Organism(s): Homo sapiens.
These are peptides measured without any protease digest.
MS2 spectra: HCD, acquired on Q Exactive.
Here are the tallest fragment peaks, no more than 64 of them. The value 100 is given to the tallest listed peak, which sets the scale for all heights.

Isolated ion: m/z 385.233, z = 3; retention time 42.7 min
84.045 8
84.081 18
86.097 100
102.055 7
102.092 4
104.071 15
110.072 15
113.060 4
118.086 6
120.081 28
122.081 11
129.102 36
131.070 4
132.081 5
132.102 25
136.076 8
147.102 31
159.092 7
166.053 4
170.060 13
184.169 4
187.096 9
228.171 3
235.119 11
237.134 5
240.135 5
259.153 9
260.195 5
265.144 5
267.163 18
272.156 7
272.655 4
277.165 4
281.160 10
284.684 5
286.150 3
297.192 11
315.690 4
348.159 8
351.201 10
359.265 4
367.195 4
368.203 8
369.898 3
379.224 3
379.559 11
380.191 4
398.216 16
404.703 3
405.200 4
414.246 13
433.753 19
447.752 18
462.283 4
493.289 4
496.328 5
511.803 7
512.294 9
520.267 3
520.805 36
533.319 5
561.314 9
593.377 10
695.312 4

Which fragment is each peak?
mz,ion
132.10,y1 +L
260.20,y2 +K
359.27,y3 +V
496.33,y4 +H
593.38,y5 +P
297.19,y5²⁺
286.15,b2 +RE
414.25,b3 +K
561.31,b4 +F
281.16,b4²⁺
398.22,b6²⁺ +PH
447.75,b7²⁺ +V
511.80,b8²⁺ +K
272.16,b4-H2O²⁺
533.32,a4
379.56,precursor-NH3³⁺
228.17,VK internal
235.12,PH internal
237.13,HV internal
462.28,PHVK internal
84.05,E-H2O immonium
84.08,K-NH3 immonium
86.10,L/I immonium
102.06,E immonium
110.07,H immonium
120.08,F immonium

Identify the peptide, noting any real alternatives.
REKFPHVKL
Chance of being right: 99%
Runners-up: none close

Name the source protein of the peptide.
CDK5 and ABL1 enzyme substrate 2 (CABLES2, Q9BTV7), residues 349 to 357.

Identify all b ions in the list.
b2, b3, b4, b6, b7 and b8.

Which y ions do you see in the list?
y1, y2, y3, y4 and y5.

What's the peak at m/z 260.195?
m/z 260.195 is labelled y2, which refers to the last 2 residues (KL), charge 1+.